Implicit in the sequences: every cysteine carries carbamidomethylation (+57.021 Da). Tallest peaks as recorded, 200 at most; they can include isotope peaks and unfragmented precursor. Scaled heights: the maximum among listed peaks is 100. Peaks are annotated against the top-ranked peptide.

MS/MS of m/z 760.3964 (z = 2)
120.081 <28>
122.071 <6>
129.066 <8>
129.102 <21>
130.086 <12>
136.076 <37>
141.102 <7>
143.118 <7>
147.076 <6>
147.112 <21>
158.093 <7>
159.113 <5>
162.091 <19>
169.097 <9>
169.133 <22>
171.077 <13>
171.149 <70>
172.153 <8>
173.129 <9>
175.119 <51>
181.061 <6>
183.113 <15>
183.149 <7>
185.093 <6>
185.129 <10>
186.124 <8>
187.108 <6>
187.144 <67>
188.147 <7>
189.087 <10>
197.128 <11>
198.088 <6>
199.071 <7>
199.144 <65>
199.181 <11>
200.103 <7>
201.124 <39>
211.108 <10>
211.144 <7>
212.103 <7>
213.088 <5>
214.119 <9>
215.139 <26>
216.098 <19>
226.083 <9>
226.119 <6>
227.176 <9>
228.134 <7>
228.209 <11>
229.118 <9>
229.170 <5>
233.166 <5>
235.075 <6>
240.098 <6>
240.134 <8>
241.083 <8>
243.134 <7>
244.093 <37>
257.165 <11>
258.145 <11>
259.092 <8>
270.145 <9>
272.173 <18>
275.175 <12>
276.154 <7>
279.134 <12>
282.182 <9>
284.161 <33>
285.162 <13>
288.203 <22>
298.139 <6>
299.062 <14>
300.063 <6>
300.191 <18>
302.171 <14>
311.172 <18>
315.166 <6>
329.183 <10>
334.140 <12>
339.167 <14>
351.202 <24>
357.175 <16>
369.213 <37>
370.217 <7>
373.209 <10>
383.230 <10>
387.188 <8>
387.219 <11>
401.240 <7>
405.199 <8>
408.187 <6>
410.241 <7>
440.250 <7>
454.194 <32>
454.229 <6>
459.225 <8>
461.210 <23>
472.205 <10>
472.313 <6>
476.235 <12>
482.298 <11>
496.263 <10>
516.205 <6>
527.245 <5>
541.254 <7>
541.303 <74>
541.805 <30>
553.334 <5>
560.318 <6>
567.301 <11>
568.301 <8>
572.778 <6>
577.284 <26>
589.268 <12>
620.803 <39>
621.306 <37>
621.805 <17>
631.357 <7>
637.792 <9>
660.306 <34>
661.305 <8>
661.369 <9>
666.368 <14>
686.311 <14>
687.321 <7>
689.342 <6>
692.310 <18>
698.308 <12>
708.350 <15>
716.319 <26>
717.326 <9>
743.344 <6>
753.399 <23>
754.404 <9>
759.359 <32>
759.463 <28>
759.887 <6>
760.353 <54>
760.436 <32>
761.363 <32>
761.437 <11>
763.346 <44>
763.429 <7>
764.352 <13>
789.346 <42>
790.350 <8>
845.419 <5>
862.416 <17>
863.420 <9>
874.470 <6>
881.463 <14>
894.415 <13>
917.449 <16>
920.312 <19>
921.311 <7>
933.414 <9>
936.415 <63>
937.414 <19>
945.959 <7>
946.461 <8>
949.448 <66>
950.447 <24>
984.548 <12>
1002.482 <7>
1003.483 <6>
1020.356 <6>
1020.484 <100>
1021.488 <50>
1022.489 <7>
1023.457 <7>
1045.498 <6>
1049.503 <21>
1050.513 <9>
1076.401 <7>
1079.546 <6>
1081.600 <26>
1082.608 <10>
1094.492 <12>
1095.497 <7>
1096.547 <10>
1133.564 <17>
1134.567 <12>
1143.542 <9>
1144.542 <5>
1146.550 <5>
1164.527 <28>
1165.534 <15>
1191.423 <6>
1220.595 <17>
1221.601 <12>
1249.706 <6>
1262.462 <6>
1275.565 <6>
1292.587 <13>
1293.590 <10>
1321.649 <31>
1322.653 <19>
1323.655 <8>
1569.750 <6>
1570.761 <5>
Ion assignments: 147.112 y1, 276.154 y2, 405.199 y3, 476.235 y4, 577.284 y5, 692.310 y6, 763.346 y7, 862.416 y8, 949.448 y9, 1020.484 y10, 1133.564 y11, 1220.595 y12, 1321.649 y13, 199.144 b2, 300.191 b3, 129.102 y1-H2O, 130.086 y1-NH3, 258.145 y2-H2O, 387.188 y3-H2O, 1002.482 y10-H2O, 282.182 b3-H2O, 369.213 b4-H2O, 482.298 b5-H2O, 553.334 b6-H2O, 171.149 a2, 284.161 int(TSI-H2O), 302.171 int(TSI), 329.183 int(ASVA), 373.209 int(TSIA), 401.240 int(VTSI), 172.153 a2 13C, 285.162 int(TSI-H2O) 13C, 370.217 b4-H2O 13C, 764.352 y7 13C, 863.420 y8 13C, 950.447 y9 13C, 1003.483 y10-H2O 13C, 1021.488 y10 13C, 1022.489 y10 13C2, 1134.567 y11 13C, 1221.601 y12 13C, 1322.653 y13 13C, 1323.655 y13 13C2
Potential peptides:
* VVTSIASVADTAEEK (prob. 0.99)
Precursor mass error: +0.3 ppm | Intensity explained: 30% | Backbone bonds with an ion: 13 of 14 | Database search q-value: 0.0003 | Protein: Importin-5 (IPO5, O00410) | Organism: Homo sapiens | Order not shown by the fragments: none

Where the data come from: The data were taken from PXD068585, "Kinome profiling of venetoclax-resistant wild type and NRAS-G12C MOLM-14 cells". Species of origin: Homo sapiens. Sample conditions: strain: MOLM-14; material: cells; genotype: NRAS G12C; extract: multiplexed kinase inhibitor bead enrichment. Enzyme used for proteolysis: trypsin. Instrument and fragmentation method: Q Exactive HF, HCD.